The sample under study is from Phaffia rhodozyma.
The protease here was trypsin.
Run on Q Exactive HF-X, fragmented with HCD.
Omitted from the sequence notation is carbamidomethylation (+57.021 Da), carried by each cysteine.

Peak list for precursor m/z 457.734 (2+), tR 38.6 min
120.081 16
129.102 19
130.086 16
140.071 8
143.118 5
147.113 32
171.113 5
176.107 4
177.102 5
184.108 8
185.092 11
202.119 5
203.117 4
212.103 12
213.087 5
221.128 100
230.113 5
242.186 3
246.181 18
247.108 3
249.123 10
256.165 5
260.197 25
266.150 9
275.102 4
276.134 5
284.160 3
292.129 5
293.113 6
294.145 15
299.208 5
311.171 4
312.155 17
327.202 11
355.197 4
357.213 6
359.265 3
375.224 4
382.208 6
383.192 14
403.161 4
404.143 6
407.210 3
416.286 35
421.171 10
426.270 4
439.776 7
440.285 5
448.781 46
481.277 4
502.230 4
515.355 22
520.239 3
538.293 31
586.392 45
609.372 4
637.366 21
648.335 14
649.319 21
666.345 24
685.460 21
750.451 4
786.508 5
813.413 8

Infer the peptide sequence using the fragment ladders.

The neutral mass of the precursor (m/z 457.734, 2+) is 913.453 Da.

Beginning at water plus a proton (19.018), read the y ions from the C-terminus:
y1 147.113: +128.095 = K
y2 246.181: +99.068 = V
y3 375.224: +129.043 = E
y5 666.345: +291.121 = a gap (could be Q + Y, in either order)
y6 813.413: +147.068 = F
From the final y ion to the whole peptide (MH+): 101.05 = T

Partial sequence: TF[291.121]EVK.

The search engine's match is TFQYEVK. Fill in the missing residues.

QY weighs 291.122, for the gap of 291.121.
Whole peptide: calculated 913.455 Da, measured 913.453.

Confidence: 99%
Annotated peaks: 147.113 is y1; 246.181 is y2; 375.224 is y3; 666.345 is y5; 813.413 is y6; 407.210 is y6 2+; 249.123 is b2; 129.102 is y1-H2O; 130.086 is y1-NH3; 357.213 is y3-H2O; 648.335 is y5-H2O; 649.319 is y5-NH3; 221.128 is a2; 403.161 is internal QYE-H2O; 421.171 is internal QYE; 520.239 is internal QYEV; 120.081 is immonium F